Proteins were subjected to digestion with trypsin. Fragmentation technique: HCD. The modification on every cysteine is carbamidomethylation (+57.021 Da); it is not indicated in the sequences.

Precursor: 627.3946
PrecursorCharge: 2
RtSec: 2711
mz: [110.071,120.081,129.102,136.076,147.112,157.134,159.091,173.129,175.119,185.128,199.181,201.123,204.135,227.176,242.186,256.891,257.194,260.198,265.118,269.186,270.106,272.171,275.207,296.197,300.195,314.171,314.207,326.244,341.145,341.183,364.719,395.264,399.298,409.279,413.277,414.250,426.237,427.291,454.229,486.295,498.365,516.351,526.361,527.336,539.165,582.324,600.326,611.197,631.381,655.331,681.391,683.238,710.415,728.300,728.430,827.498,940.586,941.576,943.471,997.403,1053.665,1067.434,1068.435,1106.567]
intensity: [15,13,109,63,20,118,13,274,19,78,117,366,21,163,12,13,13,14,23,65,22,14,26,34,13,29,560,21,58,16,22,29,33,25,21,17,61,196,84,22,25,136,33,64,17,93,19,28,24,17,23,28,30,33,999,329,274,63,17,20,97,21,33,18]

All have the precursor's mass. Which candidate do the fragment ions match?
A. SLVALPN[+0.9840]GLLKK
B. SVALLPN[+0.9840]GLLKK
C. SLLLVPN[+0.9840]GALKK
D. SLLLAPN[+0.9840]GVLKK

Best fit: C

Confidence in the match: almost certain, 99%
Ion assignments: {"129.102": "y1-H2O", "147.112": "y1", "157.134": "AL-CO internal", "173.129": "a2", "185.128": "AL internal", "199.181": "LL-CO internal", "201.123": "b2", "227.176": "LL internal", "242.186": "LK internal", "270.106": "PN[+0.9840]G internal", "275.207": "y2", "296.197": "b3-H2O", "314.207": "b3", "326.244": "LLV internal", "341.145": "PN[+0.9840]GA internal", "364.719": "y7^2+", "399.298": "a4", "409.279": "b4-H2O", "414.250": "y8^2+", "427.291": "b4", "454.229": "PN[+0.9840]GAL internal", "498.365": "a5", "516.351": "y5", "526.361": "b5", "527.336": "y10^2+", "582.324": "PN[+0.9840]GALK internal", "631.381": "y6", "728.430": "y7", "827.498": "y8", "940.586": "y9", "1053.665": "y10"}